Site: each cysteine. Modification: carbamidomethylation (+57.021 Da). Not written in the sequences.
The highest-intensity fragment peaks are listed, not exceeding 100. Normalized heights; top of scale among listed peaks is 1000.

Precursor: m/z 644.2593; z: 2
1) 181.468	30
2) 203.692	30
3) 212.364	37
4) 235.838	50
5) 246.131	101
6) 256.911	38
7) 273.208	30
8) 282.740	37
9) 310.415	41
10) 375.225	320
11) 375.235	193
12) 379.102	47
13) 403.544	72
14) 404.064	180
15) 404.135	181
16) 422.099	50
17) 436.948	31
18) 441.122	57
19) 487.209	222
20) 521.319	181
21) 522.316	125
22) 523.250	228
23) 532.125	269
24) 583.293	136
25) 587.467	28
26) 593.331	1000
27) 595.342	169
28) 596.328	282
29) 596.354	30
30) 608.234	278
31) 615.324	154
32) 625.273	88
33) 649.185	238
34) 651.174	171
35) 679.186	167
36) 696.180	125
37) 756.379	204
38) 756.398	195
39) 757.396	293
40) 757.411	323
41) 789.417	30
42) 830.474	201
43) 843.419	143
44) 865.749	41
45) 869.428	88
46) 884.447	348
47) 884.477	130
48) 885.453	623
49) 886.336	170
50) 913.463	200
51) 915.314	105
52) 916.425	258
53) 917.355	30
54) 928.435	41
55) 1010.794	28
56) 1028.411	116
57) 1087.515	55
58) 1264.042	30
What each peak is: 375.225: y3 +DLK; 593.331: y5 +AF; 756.398: y6 +Y; 884.447: y7 +Q; 404.064: b2 +Y[Phospho]C; 532.125: b3 +Q
Best hit: Y[Phospho]CQYAFDLK
Conf.: 0.99
Molecular formula: C56H79N12O19PS
Error: -0.2 ppm
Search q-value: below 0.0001
Organism: Homo sapiens

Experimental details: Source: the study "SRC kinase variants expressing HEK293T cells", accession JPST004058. The sample analysed here came from Homo sapiens. Recorded for this sample: strain: HEK293T; material: cell lysate; extract: TiO2 phosphopeptide enrichment. Peptides were produced with trypsin as the protease.